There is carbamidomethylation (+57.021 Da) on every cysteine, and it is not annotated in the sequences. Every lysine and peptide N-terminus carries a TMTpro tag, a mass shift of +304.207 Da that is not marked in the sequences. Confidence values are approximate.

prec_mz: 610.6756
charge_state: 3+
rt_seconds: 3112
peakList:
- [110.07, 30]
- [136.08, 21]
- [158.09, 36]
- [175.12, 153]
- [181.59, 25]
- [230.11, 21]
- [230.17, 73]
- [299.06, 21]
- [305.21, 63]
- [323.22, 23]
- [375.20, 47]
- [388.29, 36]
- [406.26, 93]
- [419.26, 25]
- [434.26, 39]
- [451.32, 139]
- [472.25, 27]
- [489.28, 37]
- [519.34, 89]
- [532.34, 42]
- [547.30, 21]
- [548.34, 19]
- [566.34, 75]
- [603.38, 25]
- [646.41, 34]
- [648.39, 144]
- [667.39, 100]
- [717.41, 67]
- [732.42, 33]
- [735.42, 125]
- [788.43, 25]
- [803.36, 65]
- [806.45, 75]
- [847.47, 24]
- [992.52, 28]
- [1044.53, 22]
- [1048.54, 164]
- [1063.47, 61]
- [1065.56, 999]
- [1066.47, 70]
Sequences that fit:
1) TIESATQQTDK (confidence 99%)
Modifications: only the fixed ones
Molecular formula: C65[13C]14H134N16[15N]4O28
Error: +1.2 ppm
Bonds covered: 8 of 10
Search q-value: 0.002
Source protein: Signal recognition particle subunit SRP72 (Srp72, F8VQC1)
Species: Mus musculus
Observed mass: 1829.005 Da
Residues whose order the peaks leave open: T6-Q8
Labelled peaks: 648.39 = b3, 451.32 = y1, 735.42 = b4, 667.39 = y3, 406.26 = b1, 519.34 = b2, 566.34 = y2, 806.45 = b5, 717.41 = b4-H2O, 305.21 = whole tag

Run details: The sample was prepared from Mus musculus. Recorded for this sample: material: chondrocytes; extract: total protein (unenriched); fraction: 11. enzyme=trypsin. Acquired on Orbitrap Fusion Lumos.